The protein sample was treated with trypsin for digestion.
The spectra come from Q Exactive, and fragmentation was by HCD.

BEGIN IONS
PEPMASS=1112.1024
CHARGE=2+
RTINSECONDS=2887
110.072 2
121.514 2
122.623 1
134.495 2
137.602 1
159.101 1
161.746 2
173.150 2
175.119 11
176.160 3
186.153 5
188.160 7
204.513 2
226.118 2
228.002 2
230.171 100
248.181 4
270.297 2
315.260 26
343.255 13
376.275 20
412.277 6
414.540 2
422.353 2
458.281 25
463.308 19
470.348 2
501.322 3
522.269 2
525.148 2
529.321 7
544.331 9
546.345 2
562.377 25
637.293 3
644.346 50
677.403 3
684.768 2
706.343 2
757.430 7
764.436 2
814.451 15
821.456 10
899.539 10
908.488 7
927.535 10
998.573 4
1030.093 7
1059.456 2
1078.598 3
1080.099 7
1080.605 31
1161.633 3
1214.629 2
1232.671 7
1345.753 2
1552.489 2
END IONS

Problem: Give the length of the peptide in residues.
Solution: Peptide length = 17 residues.

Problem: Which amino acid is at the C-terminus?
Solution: The residue is lysine (K).

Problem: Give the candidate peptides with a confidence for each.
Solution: (tmt)-K(succ)ADIGIAM(ox)GISGSDVSK(tmt)
Confidence in the match: high
Runners-up: none

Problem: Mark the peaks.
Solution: {"tag ion": 230.171, "y1": 376.275, "b1": 458.281, "y2": 463.308, "a2": 501.322, "b2": 529.321, "y3": 562.377, "b3": 644.346, "y4": 677.403, "b4": 757.430, "y5": 764.436, "b5": 814.451, "y6": 821.456, "a6": 899.539, "y7": 908.488, "b6": 927.535, "b7": 998.573, "y9": 1078.598, "precursor-CH4SO^2": 1080.099, "y10-CH4SO": 1161.633, "y11-CH4SO": 1232.671, "y12-CH4SO": 1345.753}

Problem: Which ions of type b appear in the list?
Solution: b1, b2, b3, b4, b5, b6 and b7.